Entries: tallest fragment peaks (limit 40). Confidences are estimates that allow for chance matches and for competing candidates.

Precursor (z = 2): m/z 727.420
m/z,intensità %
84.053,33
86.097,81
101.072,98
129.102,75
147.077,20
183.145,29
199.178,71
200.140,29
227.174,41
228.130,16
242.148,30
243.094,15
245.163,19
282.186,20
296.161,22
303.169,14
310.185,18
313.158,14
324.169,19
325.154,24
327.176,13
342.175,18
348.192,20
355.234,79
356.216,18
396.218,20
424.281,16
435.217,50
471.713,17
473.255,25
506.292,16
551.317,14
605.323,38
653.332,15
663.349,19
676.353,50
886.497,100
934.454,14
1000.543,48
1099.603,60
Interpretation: LLQVNPIAGISSKN (secure)
PTMs: none; Monoisotopic mass: 1452.8300 Da; Intensity explained: 66%; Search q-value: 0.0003; Protein: Cytochrome c oxidase subunit 4 (412396, A0A7M7LQ69); Protein positions: 155-168; Species: Apis mellifera; Observed mass: 1452.825 Da
What each peak is:
mz,ion
348.192,y3
435.217,y4
605.323,y6
676.353,y7
886.497,y9
1000.543,y10
1099.603,y11
227.174,b2
355.234,b3
551.317,b5-NH3
199.178,a2
200.140,internal QV-CO
228.130,internal QV
242.148,internal LQ
303.169,internal SSK
342.175,internal QVN
396.218,internal NPIA
86.097,imm(L/I)
101.072,imm(Q)

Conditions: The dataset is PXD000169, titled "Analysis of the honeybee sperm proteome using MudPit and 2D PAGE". Sampled organism(s): Apis mellifera. Recorded for this sample: material: sperm; time: adult male, 2-3 weeks after emergence; method: MudPIT, strong cation exchange then C18, Agilent QTOF. The sample was digested using trypsin.